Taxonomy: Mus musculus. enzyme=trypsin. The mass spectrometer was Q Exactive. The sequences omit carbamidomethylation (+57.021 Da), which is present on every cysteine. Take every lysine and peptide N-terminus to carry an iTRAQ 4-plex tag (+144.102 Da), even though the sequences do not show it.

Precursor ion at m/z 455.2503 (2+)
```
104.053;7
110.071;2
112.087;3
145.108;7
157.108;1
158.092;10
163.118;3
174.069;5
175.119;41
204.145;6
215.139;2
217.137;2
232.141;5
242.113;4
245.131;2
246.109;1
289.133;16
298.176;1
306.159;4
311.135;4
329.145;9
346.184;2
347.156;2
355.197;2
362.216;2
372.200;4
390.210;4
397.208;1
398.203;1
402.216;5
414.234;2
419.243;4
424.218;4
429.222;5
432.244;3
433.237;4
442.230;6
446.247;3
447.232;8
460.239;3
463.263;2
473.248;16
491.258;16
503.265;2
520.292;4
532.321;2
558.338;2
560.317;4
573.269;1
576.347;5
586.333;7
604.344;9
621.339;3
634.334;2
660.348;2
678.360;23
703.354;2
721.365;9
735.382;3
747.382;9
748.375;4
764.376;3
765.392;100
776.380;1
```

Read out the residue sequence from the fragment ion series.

Charge 2+ and m/z 455.2503 put the neutral mass of the precursor at 908.486 Da.

y series, reading in from the C-terminus, initial value water plus a proton (19.018):
y1 175.119: +156.101 = R
y2 306.159: +131.040 = M
y3 419.243: +113.084 = L/I
y4 520.292: +101.049 = T
y5 621.339: +101.047 = T
y6 678.360: +57.021 = G
Spacing between the final y ion and MH+: 231.13 = S with the terminal +144.10

b series, reading in from the N-terminus, initial value a proton (1.007):
b1 232.141: +231.134 = S with the terminal +144.10
b3 390.210: +158.069 = tentatively A + S, or G + T, order unknown
b4 491.258: +101.048 = T
b5 604.344: +113.086 = L/I
b6 735.382: +131.038 = M
End of the b ladder to MH+ - H2O: 156.10 = R

With a calculated mass of 908.487 Da, SGTTLMR is the matched peptide. Note that the steps do not separate L from I.

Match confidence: very strong
Annotation: imm(M) 104.05, imm(R-NH3) 112.09, tag ion 145.11, y1-H2O 157.11, y1-NH3 158.09, y1 175.12, a1 204.15, int TL 215.14, int LM-CO 217.14, b1 232.14, int LM 245.13, y2-NH3 289.13, y2 306.16, a3 362.22, b3-H2O 372.20, b3 390.21, y3-NH3 402.22, y3 419.24, p-H2O++ 446.25, a4 463.26, b4-H2O 473.25, b4 491.26, y4-NH3 503.27, y4 520.29, a5 576.35, b5-H2O 586.33, b5 604.34, y5 621.34, y6-H2O 660.35, y6 678.36, b6 735.38